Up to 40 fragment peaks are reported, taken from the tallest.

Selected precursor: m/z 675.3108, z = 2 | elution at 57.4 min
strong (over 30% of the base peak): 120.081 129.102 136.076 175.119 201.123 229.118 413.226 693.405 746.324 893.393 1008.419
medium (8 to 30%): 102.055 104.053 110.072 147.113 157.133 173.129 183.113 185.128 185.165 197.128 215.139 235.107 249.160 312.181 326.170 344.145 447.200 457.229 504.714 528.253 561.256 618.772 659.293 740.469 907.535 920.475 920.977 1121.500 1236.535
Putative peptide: IDLDFSMDTHR 99%
Modified residues: none | Calculated monoisotopic mass: 1348.6082 Da | Mass error: -0.8 ppm | Bonds covered: 10 of 10 | Taxon: Myxococcus xanthus
Annotated peaks:
ion	m/z
imm. M	104.05
imm. H	110.07
imm. F	120.08
y1	175.12
a2	201.12
b2	229.12
int. FS	235.11
y2	312.18
int. DLD	344.15
y3	413.23
y7++	447.20
b4	457.23
y8++	504.71
y4	528.25
y9++	561.26
y10++	618.77
y5	659.29
y6	746.32
y7	893.39
y8	1008.42
y9	1121.50
y10	1236.54

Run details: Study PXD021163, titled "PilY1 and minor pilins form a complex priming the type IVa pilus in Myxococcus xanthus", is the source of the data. Biological source: Myxococcus xanthus DK 1622. Cleavage enzyme: trypsin. The measurements were made on Q Exactive.